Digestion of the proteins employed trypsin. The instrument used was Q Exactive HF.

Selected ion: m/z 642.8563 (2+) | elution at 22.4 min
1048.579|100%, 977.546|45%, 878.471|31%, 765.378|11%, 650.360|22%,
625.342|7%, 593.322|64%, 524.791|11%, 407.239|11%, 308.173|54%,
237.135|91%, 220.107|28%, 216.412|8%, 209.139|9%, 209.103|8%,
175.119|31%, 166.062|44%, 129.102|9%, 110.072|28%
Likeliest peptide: VHAVIDKFAER
Confidence: 99%
Elemental formula: C58H93N17O16
Intensity explained: 84%
Bond coverage: 7 of 10
Stretches of unproven order: K7-E10
Peak identities:
1048.579|100% y9, 977.546|45% y8, 878.471|31% y7, 765.378|11% y6, 650.360|22% y5,
625.342|7% unassigned, 593.322|64% y10++, 524.791|11% y9++, 407.239|11% b4, 308.173|54% b3,
237.135|91% b2, 220.107|28% unassigned, 216.412|8% unassigned, 209.139|9% a2, 209.103|8% int. HA,
175.119|31% y1, 166.062|44% unassigned, 129.102|9% unassigned, 110.072|28% immonium H